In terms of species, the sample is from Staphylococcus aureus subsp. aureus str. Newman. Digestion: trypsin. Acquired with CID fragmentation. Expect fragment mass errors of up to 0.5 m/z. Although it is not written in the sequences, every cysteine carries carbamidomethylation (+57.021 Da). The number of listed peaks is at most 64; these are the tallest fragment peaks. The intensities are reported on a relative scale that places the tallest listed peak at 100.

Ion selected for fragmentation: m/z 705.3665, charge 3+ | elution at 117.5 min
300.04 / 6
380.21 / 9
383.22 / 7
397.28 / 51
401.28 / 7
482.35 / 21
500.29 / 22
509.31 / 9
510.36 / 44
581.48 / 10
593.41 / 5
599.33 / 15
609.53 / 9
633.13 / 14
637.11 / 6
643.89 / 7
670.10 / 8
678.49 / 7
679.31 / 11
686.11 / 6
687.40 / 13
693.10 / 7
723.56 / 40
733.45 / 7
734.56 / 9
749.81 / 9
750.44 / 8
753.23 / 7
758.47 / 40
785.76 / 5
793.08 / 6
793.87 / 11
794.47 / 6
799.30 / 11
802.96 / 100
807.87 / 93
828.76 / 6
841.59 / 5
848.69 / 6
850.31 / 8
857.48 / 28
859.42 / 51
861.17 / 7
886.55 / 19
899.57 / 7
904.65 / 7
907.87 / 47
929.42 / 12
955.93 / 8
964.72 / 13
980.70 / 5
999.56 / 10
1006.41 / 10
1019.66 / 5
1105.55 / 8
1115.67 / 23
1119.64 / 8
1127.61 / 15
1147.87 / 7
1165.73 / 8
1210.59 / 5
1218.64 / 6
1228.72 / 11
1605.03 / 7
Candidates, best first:
1. ADITVVNDTGELYNVINQK(+8.01), probability 0.99
Modifications: a heavy SILAC label on K19; Elemental formula: C85[13C]6H148N22[15N]2O33; Matched intensity: 76%; Bonds covered: 14 of 18; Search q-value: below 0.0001
Peak assignments:
380.21,y_3-NH3
383.22,b_4-H2O
397.28,y_3
401.28,b_4
482.35,b_5-H2O
500.29,b_5
510.36,y_4
581.48,b_6-H2O
593.41,y_10^2
599.33,b_6
609.53,y_5
643.89,y_11^2
687.40,b_13-H2O^2
723.56,y_6
749.81,y_13-H2O^2 or y_13-NH3^2
758.47,y_13^2
793.87,b_15-H2O^2
799.30,y_14-H2O^2 or y_14-NH3^2
802.96,b_15^2
807.87,y_14^2
848.69,y_15-H2O^2
857.48,y_15^2
859.42,b_16^2
886.55,y_7
907.87,y_16^2
929.42,b_9
964.72,y_17^2
980.70,b_18^2
999.56,y_8
1115.67,b_11
1210.59,b_12-H2O
1228.72,b_12
1605.03,b_15